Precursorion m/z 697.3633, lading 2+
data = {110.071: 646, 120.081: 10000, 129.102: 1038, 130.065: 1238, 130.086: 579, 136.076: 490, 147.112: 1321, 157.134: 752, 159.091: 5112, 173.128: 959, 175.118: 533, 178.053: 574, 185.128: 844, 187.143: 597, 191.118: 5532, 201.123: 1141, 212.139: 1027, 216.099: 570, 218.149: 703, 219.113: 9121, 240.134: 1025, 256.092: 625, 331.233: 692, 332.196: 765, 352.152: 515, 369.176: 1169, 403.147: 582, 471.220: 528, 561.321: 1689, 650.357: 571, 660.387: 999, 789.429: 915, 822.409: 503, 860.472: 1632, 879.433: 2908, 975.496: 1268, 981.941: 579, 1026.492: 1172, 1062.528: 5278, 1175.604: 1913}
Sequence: FALSDAEVTELAK, 99%
Precursor mass error: -1.2 ppm | Matched intensity: 69% | Bond coverage: 10 of 12 | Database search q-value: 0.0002 | Precursor neutral mass: 1392.712 Da | Order taken from the database: F1-A2, T9-E10
Fragment ions:
120.081: Imm-F
219.113: b(2)
191.118: a(2)
1062.528: y(10)
1175.604: y(11)
561.321: y(5)
860.472: y(8)
147.112: y(1)
975.496: y(9)
201.123: y(2)-NH3
129.102: y(1)-H2O
660.387: y(6)
789.429: y(7)
185.128: AL internal
332.196: b(3)
157.134: AL-CO internal
218.149: y(2)
331.233: y(3)
403.147: SDAE internal
130.086: y(1)-NH3

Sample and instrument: The proteins were cleaved with trypsin. What were the spectra measured on? Orbitrap Fusion. The software merged each recognised isotope cluster into one peak at charge 1.